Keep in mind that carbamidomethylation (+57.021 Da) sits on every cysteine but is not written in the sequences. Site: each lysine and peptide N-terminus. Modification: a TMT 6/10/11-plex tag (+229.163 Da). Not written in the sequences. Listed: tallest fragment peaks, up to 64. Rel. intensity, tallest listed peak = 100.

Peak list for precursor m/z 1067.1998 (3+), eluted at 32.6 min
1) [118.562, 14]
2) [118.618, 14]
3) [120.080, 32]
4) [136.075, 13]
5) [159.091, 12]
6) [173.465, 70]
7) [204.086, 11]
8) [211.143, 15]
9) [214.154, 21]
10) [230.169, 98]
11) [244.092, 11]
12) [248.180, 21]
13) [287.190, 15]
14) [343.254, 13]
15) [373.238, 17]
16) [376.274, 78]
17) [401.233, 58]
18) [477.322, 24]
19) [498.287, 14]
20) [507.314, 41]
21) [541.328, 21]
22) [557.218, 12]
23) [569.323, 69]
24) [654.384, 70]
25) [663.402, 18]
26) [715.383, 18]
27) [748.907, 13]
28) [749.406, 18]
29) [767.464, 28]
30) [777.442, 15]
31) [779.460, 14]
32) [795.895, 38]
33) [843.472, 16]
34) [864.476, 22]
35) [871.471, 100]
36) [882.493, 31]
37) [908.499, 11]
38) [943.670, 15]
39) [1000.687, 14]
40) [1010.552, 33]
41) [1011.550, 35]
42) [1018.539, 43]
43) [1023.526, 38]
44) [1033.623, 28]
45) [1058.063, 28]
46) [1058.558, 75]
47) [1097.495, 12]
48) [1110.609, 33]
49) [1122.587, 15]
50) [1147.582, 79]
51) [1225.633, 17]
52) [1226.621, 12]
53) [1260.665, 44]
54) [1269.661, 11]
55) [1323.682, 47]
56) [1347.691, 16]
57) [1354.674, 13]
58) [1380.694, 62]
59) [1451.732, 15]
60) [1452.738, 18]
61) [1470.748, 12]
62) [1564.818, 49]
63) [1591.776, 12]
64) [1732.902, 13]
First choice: LQEDGVFELSNEASAGPSEQDIFMK
Est. probability: 0.99
Mods: only the fixed ones | Error: -0.7 ppm | Intensity explained: 52% | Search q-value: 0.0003 | Organism: Chaetomium thermophilum | Residues the ladder does not order: Q2-D4, G5-V6, N11-S14, S18-E19
Assignments: immonium F (120.080), cleaved tag (230.169), internal NE (244.092), b1 (343.254), y1 (376.274), y2 (507.314), internal PSEQD (557.218), y3 (654.384), b4 (715.383), y4 (767.464), a6 (843.472), y5-H2O (864.476), b6 (871.471), y5 (882.493), y6 (1010.552), y6 M+1 (1011.550), b7 (1018.539), b8 (1147.582), y8 (1226.621), b9 (1260.665), y9 (1323.682), b10 (1347.691), y10 (1380.694), y11 (1451.732), y11 M+1 (1452.738), y13-H2O (1591.776)

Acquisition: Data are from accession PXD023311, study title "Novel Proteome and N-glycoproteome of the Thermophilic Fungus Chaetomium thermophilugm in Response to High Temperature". Sample from Thermochaetoides thermophila. Recorded for this sample: strain: CGMCC 3.17990; material: mycelium; medium: CCM medium; time: 3 days growth; temperature: 30, 50 and 55 °C mixed in one TMT set; fraction: 8. Digestion: trypsin. Fragmentation: HCD; instrument: Q Exactive Plus.